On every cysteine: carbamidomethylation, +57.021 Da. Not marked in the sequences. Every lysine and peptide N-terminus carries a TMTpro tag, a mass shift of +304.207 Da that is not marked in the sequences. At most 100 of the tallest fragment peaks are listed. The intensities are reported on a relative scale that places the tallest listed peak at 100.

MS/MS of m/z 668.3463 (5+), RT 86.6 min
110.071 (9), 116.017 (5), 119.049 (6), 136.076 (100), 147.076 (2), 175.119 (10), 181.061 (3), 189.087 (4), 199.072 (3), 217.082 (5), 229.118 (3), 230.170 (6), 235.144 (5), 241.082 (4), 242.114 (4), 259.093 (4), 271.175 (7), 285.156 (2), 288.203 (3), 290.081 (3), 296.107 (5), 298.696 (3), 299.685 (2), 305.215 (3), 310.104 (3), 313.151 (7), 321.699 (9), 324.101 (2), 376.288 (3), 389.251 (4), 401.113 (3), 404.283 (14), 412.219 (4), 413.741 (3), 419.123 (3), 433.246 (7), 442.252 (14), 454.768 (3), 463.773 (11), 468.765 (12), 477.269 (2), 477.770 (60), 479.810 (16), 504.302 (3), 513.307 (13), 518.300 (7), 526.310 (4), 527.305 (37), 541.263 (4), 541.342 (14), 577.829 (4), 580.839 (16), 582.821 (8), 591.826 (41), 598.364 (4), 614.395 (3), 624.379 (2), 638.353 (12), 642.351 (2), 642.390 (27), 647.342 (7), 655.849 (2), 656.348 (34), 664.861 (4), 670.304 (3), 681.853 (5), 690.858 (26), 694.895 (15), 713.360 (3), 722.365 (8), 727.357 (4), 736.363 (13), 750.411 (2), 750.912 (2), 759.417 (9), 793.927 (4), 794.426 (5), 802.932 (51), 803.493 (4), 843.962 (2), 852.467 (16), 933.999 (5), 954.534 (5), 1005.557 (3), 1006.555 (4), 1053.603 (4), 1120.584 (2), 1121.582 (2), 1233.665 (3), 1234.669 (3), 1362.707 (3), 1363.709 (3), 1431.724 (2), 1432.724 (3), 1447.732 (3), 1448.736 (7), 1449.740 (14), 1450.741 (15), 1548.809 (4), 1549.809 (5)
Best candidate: VHTPSGAVEECYVSELDSDKHTIR - very high
PTMs: only the fixed ones | Elemental formula: C131[13C]14H231N35[15N]4O48S | Precursor mass error: +1.4 ppm | Share of listed intensity explained: 76% | Protein's organism: Homo sapiens | Stretches of unproven order: P4-S5, S18-D19
Annotated peaks: imm(H) (110.07), imm(Y) (136.08), y1 (175.12), internal-SE-CO (189.09), internal-SE-H2O (199.07), internal-SE (217.08), internal-VE (229.12), internal-EE-H2O (241.08), internal-PSG (242.11), internal-EE (259.09), b2++ (271.18), y2 (288.20), internal-EC (290.08), internal-CY-CO (296.11), intact tag (305.22), internal-PSGA (313.15), b3++ (321.70), internal-CY (324.10), a1 (376.29), y3 (389.25), internal-EEC-H2O (401.11), b1 (404.28), internal-PSGAV (412.22), b5++ (413.74), internal-EEC (419.12), b6-H2O++ (433.25), b6++ (442.25), b7-H2O++ (468.77), b7++ (477.77), y5++ (479.81), b8-H2O++ (518.30), y4 (526.31), b8++ (527.31), internal-PSGAVE (541.26), b2 (541.34), y7++ (580.84), b9-H2O++ (582.82), b9++ (591.83), a3 (614.40), b3-H2O (624.38), y8++ (638.35), b3 (642.39), b10-H2O++ (647.34), b10++ (656.35), y9++ (694.90), b11-H2O++ (727.36), b11++ (736.36), y10-H2O++ (750.41), y10-H2O++ isotope (750.91), y10++ (759.42), y11-H2O++ (793.93), y11-NH3++ (794.43), y11++ (802.93), y12++ (852.47), y13++ (934.00), b7 (954.53), b8 (1053.60)

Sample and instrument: The sample was obtained from Homo sapiens. Protease: trypsin. Acquisition details: instrument Orbitrap Exploris 480, fragmentation HCD.